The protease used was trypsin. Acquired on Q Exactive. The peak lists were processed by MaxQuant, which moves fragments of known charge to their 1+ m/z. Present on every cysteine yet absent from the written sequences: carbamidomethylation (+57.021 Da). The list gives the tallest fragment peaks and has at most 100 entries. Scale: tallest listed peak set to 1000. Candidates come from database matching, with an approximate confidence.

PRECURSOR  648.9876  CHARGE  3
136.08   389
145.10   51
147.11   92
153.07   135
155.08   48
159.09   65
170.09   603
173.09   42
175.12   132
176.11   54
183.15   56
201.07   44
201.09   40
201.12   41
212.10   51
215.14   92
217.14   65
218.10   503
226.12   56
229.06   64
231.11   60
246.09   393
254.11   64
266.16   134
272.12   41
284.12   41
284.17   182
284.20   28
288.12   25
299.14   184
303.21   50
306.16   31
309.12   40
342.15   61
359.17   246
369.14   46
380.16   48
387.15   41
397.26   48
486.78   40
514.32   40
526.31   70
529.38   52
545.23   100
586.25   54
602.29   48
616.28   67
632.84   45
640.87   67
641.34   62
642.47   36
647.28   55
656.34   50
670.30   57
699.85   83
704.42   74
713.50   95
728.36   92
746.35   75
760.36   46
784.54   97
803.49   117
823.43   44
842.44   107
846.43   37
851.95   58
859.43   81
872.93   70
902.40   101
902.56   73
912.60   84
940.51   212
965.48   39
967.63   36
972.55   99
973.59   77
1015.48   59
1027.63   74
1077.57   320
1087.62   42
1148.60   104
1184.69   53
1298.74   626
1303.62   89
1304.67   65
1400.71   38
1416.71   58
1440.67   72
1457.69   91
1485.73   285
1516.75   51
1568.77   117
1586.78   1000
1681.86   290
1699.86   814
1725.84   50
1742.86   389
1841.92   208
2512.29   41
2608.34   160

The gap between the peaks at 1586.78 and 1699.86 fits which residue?
Taking the difference yields 113.08, in agreement with leucine or isoleucine (L/I), residue mass 113.08.

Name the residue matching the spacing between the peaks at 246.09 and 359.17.
The distance between the peaks is 113.08, which fits the residue mass of leucine or isoleucine (L/I), 113.08.

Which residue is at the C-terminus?
K, that is, lysine.

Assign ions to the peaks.
147.11 is y1 +K, 284.17 is y2 +H, 397.26 is y3 +I, 728.36 is y6 +SDE, 940.51 is y8 +VL, 1077.57 is y9 +H, 1148.60 is y10 +A, 656.34 is y11++ +Y, 699.85 is y12++ +S, 1485.73 is y13 +S, 1586.78 is y14 +T, 1699.86 is y15 +I, 246.09 is b2 +NM, 359.17 is b3 +I, 266.16 is y2-H2O, 823.43 is y7-H2O, 1568.77 is y14-H2O, 1681.86 is y15-H2O, 229.06 is b2-NH3, 342.15 is b3-NH3, 616.28 is b6-H2O, 218.10 is a2, 201.12 is LS internal, 215.14 is IT internal, 136.08 is Imm-Y

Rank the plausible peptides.
- NMITSSYAHVLSDEIHK [confident, 99%]

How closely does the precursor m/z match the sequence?
Theoretical m/z = 648.9876, thus error = -0.1 ppm.

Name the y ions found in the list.
y1, y2, y3, y6, y8, y9, y10, y11, y12, y13, y14 and y15.